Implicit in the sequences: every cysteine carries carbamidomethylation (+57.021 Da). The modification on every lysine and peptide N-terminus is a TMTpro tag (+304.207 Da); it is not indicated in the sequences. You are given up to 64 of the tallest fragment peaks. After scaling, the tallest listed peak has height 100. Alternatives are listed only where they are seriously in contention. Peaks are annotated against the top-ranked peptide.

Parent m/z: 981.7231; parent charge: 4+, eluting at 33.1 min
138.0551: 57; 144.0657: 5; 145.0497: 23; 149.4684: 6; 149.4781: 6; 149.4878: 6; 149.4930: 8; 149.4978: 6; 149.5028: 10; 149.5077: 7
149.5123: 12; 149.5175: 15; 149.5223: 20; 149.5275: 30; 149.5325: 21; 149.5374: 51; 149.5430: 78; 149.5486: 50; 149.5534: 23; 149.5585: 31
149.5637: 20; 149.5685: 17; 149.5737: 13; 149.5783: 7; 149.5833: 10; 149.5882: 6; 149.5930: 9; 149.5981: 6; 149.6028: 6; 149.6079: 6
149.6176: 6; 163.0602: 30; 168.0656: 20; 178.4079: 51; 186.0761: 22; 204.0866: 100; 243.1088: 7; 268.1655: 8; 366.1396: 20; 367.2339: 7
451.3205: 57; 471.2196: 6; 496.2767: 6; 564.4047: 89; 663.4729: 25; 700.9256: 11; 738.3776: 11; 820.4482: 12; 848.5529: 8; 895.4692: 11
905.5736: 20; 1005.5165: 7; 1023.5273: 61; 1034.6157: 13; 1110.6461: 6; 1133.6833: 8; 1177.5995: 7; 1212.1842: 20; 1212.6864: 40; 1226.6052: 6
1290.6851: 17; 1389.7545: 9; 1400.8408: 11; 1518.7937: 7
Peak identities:
- 451.3205: y1 +K
- 564.4047: y2 +L
- 663.4729: y3 +V
- 848.5529: y5 +GQ
- 905.5736: y6 +G
- 1034.6157: y7 +E
- 1133.6833: y8 +V
- 1400.8408: y11 +PGI
- 700.9256: y11²⁺
- 820.4482: b5
- 138.0551: HexNAc fragment
- 144.0657: HexNAc fragment
- 168.0656: HexNAc-2H2O
- 186.0761: HexNAc-H2O
- 204.0866: HexNAc
- 366.1396: HexHexNAc
- 1110.6461: Y0²⁺
- 1212.1842: Y1²⁺
- 243.1088: internal GGQ
- 268.1655: internal PGI
- 367.2339: internal PGIV
- 496.2767: internal PGIVE
- 1212.6864: Y1²⁺+i
Putative peptide: AN[Glycan:HexNAc2Hex8]TTQPGIVEGGQVLK with an M+1 precursor
Match confidence: probable, 90%
Mods: an N-glycan of composition HexNAc2Hex8 on N2 | Elemental formula: C149[13C]14H274N24[15N]4O80 | Theoretical neutral mass: 3921.8584 Da | Matched intensity: 44% | Source protein: Integrin alpha-V (ITGAV, P06756) | Species: Homo sapiens | Precursor neutral mass: 3922.863 Da (M+1 peak) | Order not shown by the fragments: A1-Q5, P6-I8, G12-Q13

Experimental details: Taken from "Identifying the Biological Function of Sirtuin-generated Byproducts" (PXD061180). The specimen is from Homo sapiens. Sample conditions: strain: HCT116; material: cell lysate; extract: soluble fraction after 48-58 °C heat gradient; multiplexed treatments: water control, O-acetyl-ADP-ribose, ADP-ribose, nicotinamide, NAD, AMP (1 mM each). enzyme=trypsin. Instrument: Orbitrap Fusion Lumos, HCD.